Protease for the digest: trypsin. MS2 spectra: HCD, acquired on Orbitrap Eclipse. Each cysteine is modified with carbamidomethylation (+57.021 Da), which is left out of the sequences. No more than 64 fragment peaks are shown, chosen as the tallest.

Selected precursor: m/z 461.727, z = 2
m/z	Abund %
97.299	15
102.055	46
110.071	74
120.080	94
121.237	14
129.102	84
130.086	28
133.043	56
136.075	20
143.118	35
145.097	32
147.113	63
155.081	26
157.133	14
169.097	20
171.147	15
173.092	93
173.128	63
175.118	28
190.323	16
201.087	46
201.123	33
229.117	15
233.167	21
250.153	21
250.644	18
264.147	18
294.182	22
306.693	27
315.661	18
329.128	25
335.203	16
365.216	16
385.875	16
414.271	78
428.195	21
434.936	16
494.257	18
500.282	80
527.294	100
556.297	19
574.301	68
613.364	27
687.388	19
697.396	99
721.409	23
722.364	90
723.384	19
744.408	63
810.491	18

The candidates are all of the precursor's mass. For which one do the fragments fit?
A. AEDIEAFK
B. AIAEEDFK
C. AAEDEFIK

AEDIEAFK, labeled A. A count of matched b and y ions gives 6 for A, 2 for B and 1 for C.

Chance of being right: 0.99
Peak labels: imm. E = 102.055, imm. F = 120.080, y1-H2O+ = 129.102, y1-NH3+ = 130.086, y1+ = 147.113, a2+ = 173.092, b2+ = 201.087, y2+ = 294.182, y3+ = 365.216, y4+ = 494.257, y6+ = 722.364